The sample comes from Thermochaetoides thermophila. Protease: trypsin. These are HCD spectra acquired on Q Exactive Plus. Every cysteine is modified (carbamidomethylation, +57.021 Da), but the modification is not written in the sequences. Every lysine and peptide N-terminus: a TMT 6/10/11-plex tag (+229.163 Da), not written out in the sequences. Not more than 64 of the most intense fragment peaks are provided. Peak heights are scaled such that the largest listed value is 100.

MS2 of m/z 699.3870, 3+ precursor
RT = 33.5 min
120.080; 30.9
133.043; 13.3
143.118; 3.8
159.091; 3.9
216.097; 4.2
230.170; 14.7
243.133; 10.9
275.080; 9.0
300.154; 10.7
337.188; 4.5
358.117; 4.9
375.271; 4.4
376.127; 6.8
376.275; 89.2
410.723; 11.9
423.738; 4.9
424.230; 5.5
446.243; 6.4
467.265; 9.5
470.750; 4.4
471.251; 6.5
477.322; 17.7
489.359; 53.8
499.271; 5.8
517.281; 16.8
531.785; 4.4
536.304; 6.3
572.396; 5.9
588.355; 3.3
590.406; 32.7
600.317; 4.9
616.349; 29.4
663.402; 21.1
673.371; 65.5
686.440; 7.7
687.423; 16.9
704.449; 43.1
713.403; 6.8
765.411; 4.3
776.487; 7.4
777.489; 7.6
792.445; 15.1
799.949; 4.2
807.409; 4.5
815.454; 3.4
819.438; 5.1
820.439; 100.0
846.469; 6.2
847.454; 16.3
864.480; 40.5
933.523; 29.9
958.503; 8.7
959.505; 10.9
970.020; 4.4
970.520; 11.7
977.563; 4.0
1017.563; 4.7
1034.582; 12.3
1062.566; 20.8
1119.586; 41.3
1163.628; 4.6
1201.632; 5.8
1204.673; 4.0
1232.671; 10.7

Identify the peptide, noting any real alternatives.
SEAVGFLEGLCNTIK, 0.99

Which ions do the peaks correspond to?
F immonium 120.08
C(cam) immonium 133.04
int NT 216.10
tag ion 230.17
int LE 243.13
int CN 275.08
int EAV 300.15
int CNT-H2O 358.12
int CNT 376.13
y1 376.28
y5-H2O++ 423.74
y5-NH3++ 424.23
b2 446.24
y2 489.36
b3-H2O 499.27
b3 517.28
y3-H2O 572.40
a4 588.36
y3 590.41
b4 616.35
b5 673.37
y4-H2O 686.44
y4-NH3 687.42
y4 704.45
a6 792.45
b6 820.44
y5-H2O 846.47
y5-NH3 847.45
y5 864.48
b7 933.52
y6 977.56
y7-NH3 1017.56
y7 1034.58
b8 1062.57
b9 1119.59
y8 1163.63
a10 1204.67
b10 1232.67

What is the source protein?
Folylpolyglutamate synthase (CTHT_0073840, G0SHY7, Chaetomium thermophilum), residues 370 to 384.

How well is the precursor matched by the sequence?
A theoretical m/z of 699.3869 puts the error at +0.1 ppm.

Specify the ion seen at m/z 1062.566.
Ion: b8. m/z: 1062.566. Corresponds to the first 8 residues (SEAVGFLE), charge 1+.